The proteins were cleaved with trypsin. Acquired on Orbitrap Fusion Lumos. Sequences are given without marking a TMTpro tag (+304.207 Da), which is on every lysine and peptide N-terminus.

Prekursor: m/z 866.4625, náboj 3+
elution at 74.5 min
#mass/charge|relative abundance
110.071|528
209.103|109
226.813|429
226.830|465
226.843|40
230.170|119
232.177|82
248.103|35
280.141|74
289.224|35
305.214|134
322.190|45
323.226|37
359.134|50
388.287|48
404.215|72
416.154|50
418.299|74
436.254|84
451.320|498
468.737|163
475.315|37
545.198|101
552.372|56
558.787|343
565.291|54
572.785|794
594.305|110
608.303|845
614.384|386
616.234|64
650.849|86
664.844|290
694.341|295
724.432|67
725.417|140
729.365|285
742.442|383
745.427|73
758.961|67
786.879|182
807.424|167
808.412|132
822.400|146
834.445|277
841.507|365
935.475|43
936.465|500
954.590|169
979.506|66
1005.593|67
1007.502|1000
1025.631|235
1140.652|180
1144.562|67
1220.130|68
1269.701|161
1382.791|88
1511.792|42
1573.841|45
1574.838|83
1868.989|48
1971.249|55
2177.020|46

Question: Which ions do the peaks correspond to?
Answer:
m/z 451.320: y1 +K
m/z 614.384: y2 +Y
m/z 742.442: y3 +Q
m/z 841.507: y4 +V
m/z 954.590: y5 +I
m/z 1025.631: y6 +A
m/z 1140.652: y7 +N[+0.9840]
m/z 1269.701: y8 +E
m/z 1382.791: y9 +I
m/z 436.254: b1 +M
m/z 694.341: b3 +EE
m/z 807.424: b4 +L
m/z 936.465: b5 +E
m/z 1007.502: b6 +A
m/z 1144.562: b7 +H
m/z 572.785: b7^2
m/z 608.303: b8^2 +A
m/z 664.844: b9^2 +I
m/z 729.365: b10^2 +E
m/z 786.879: b11^2 +N[+0.9840]
m/z 822.400: b12^2 +A
m/z 724.432: y3-18
m/z 725.417: y3-17
m/z 1573.841: y11-17
m/z 979.506: a6
m/z 209.103: internal AH
m/z 280.141: internal AHA
m/z 322.190: internal HAI
m/z 110.071: Imm-H
m/z 305.214: cleaved tag
m/z 1574.838: y11-17 isotope

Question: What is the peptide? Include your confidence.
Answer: MEELEAHAIEN[+0.9840]AIVQYK
How sure: 99%

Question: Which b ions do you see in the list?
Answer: b1, b3, b4, b5, b6, b7, b8, b9, b10, b11 and b12.

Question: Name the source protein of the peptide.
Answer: DNA binding HTH domain-containing protein (Bd1238, Q6MNL0), residues 90 to 106.

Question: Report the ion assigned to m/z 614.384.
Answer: At m/z 614.384 the ion is y2, which denotes the last 2 residues (YK), charge 1+.